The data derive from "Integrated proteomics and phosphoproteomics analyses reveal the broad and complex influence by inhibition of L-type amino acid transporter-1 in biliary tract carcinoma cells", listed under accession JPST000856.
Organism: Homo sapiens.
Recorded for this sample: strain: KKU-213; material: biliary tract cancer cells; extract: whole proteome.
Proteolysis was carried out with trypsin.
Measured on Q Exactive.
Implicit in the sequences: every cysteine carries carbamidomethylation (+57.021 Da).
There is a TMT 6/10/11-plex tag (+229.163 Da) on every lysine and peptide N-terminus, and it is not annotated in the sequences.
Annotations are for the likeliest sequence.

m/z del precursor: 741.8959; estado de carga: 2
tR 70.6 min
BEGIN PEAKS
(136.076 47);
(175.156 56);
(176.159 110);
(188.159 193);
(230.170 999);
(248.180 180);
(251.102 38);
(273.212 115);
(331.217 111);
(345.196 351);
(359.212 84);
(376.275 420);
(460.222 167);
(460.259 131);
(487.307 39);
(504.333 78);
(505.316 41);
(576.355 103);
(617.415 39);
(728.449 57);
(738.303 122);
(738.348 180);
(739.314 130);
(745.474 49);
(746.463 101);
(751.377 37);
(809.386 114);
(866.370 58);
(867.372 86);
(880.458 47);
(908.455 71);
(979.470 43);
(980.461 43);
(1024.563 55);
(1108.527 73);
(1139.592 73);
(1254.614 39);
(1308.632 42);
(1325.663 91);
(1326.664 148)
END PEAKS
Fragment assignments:
376.275: y1 +K
504.333: y2 +Q
617.415: y3 +L
745.474: y4 +Q
345.196: b1 +N(deam)
460.222: b2 +D
866.370: b5 +YDQ
487.307: y2-17
728.449: y4-17
136.076: imm(Y)
230.170: tag ion
Best hit: N(deam)DYDQLQK, 99%
Chemical formula: C59[13C]8H105N13[15N]2O22 | Theoretical neutral mass: 1481.7768 Da | Mass error: +0.3 ppm | Matched intensity: 46% | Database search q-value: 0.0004 | Source protein: Desmoplakin (DSP, P15924) | Location: 1137-1144 | Organism: Homo sapiens | Neutral mass: 1481.777 Da